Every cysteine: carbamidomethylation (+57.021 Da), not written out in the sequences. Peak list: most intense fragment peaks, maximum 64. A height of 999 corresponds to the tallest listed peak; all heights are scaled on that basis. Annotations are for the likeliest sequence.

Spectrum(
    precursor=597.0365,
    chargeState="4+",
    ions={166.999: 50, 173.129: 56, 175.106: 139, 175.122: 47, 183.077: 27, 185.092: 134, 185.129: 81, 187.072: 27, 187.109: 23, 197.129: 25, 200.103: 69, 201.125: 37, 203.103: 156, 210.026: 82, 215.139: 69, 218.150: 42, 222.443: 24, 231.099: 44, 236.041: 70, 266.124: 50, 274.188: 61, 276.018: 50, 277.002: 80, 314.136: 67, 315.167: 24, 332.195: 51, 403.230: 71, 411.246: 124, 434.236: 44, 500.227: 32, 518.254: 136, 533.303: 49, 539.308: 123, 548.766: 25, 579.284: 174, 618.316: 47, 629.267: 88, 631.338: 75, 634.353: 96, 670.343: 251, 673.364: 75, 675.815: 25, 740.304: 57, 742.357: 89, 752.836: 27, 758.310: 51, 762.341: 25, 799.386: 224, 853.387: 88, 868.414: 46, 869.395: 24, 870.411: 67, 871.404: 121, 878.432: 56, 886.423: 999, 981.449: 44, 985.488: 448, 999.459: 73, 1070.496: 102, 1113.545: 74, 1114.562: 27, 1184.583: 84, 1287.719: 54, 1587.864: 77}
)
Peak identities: 175.122 -> y1 +R; 274.188 -> y2 +V; 411.246 -> y3 +H; 539.308 -> y4 +Q; 670.343 -> y5 +M; 799.386 -> y6 +E; 886.423 -> y7 +S; 985.488 -> y8 +V; 1113.545 -> y9 +Q; 1184.583 -> y10 +A; 203.103 -> b2 +TT; 868.414 -> y7-H2O; 869.395 -> y7-NH3; 548.766 -> y9-NH3²⁺; 185.092 -> b2-H2O; 314.136 -> b3-H2O; 175.106 -> a2; 187.109 -> int. VS; 200.103 -> int. QA; 231.099 -> int. TE; 266.124 -> int. HQ; 315.167 -> int. QVS
Likeliest peptide: TTEAYEHQIQAQVSEMQHVR (very high, 99%)
Chemical formula: C100H157N31O35S | Monoisotopic mass: 2384.1179 Da | Precursor mass error: -0.4 ppm | Matched intensity: 55% | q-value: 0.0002 | Precursor neutral mass: 2384.117 Da | Order taken from the database: E3-Q10

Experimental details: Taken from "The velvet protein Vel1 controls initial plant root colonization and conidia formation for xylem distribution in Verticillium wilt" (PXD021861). Species sampled: Verticillium dahliae JR2. Peptides were produced with trypsin as the protease. MS/MS acquired on Q Exactive HF. The peak lists were processed by MaxQuant, which moves fragments of known charge to their 1+ m/z.